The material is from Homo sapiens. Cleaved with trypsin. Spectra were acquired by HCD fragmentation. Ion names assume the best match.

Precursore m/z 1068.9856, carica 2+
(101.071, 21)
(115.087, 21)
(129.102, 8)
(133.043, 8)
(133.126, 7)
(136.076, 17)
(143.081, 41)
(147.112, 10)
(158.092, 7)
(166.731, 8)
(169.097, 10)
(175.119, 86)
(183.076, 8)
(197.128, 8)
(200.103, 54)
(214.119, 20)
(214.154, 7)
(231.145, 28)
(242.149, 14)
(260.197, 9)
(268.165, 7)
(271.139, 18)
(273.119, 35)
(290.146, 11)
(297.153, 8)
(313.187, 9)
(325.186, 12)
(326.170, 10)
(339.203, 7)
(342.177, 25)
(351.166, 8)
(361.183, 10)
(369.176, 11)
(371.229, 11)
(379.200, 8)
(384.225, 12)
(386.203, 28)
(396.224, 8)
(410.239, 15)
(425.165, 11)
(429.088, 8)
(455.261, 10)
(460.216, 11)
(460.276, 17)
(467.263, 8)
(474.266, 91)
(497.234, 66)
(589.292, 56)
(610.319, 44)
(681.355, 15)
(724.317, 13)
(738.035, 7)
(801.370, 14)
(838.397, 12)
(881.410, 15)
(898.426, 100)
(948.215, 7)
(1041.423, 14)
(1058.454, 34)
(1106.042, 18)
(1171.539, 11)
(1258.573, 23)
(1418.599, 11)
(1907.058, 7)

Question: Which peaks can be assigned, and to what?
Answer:
- 175.119: y1 +R
- 290.146: y2 +D
- 361.183: y3 +A
- 474.266: y4 +L
- 589.292: y5 +D
- 801.370: y7 +PD
- 898.426: y8 +P
- 1058.454: y9 +C[Carbamidomethyl]
- 1171.539: y10 +L
- 1258.573: y11 +S
- 1418.599: y12 +C[Carbamidomethyl]
- 143.081: b2 +AA
- 214.119: b3 +A
- 342.177: b4 +Q
- 455.261: b5 +L
- 158.092: y1-NH3
- 273.119: y2-NH3
- 1041.423: y9-NH3
- 115.087: a2
- 200.103: internal-AQ
- 214.154: internal-QL-CO
- 242.149: internal-QL
- 271.139: internal-AAQ
- 313.187: internal-AQL
- 384.225: internal-AAQL
- 425.165: internal-PPDD
- 101.071: imm Q
- 133.043: imm C(cam)
- 136.076: imm Y

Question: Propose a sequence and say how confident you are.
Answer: AAAQLTYC[Carbamidomethyl]SLC[Carbamidomethyl]PPDDLADR
Confidence: 99%

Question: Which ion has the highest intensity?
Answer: The peak at m/z 898.426 belongs to y8, i.e. the last 8 residues (PPDDLADR), charge 1+.

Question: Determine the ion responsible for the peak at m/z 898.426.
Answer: The m/z 898.426 peak is y8, meaning the last 8 residues (PPDDLADR), charge 1+.

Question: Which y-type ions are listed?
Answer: y1, y2, y3, y4, y5, y7, y8, y9, y10, y11 and y12.